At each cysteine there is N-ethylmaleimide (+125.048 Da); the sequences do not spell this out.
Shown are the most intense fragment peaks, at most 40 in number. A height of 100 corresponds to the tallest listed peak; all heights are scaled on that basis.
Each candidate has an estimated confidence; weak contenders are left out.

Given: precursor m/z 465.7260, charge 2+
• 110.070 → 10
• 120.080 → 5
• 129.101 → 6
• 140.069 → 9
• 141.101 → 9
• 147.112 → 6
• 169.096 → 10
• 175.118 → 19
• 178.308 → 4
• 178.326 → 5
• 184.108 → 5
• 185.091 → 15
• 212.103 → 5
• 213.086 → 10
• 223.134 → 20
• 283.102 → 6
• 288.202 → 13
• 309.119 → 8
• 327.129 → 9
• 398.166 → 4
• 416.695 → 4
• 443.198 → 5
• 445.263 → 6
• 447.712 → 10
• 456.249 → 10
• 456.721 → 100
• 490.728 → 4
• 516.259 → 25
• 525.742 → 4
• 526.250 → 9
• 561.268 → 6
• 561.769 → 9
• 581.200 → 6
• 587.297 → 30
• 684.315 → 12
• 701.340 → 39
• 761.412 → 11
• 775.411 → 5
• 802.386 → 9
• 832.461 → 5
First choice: QTNACLR
Assignment confidence: secure, 99%
Modified residues: only the fixed ones
Calculated mass: 929.4389 Da
Mass error: -1.6 ppm
Cleavages seen: 6 of 6
Precursor neutral mass: 929.437 Da
Residues the ladder does not order: none
Identified fragments:
• 110.070 → 10 unknown
• 120.080 → 5 unknown
• 129.101 → 6 unknown
• 140.069 → 9 unknown
• 141.101 → 9 unknown
• 147.112 → 6 unknown
• 169.096 → 10 unknown
• 175.118 → 19 y1
• 178.308 → 4 unknown
• 178.326 → 5 unknown
• 184.108 → 5 unknown
• 185.091 → 15 unknown
• 212.103 → 5 b2-H2O
• 213.086 → 10 b2-NH3
• 223.134 → 20 unknown
• 283.102 → 6 unknown
• 288.202 → 13 y2
• 309.119 → 8 unknown
• 327.129 → 9 b3-NH3
• 398.166 → 4 b4-NH3
• 416.695 → 4 unknown
• 443.198 → 5 unknown
• 445.263 → 6 unknown
• 447.712 → 10 unknown
• 456.249 → 10 unknown
• 456.721 → 100 prec-H2O^2
• 490.728 → 4 unknown
• 516.259 → 25 y3
• 525.742 → 4 unknown
• 526.250 → 9 unknown
• 561.268 → 6 unknown
• 561.769 → 9 unknown
• 581.200 → 6 unknown
• 587.297 → 30 y4
• 684.315 → 12 y5-NH3
• 701.340 → 39 y5
• 761.412 → 11 unknown
• 775.411 → 5 unknown
• 802.386 → 9 y6
• 832.461 → 5 unknown

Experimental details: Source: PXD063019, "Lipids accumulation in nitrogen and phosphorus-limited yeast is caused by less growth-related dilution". Species listed for the study: Yarrowia lipolytica and Rhodotorula toruloides. Sample conditions: strain: IFO0880; material: cells; method: label-free data-dependent acquisition, Orbitrap Fusion Lumos. Digestion was done with trypsin. Fragmentation | HCD.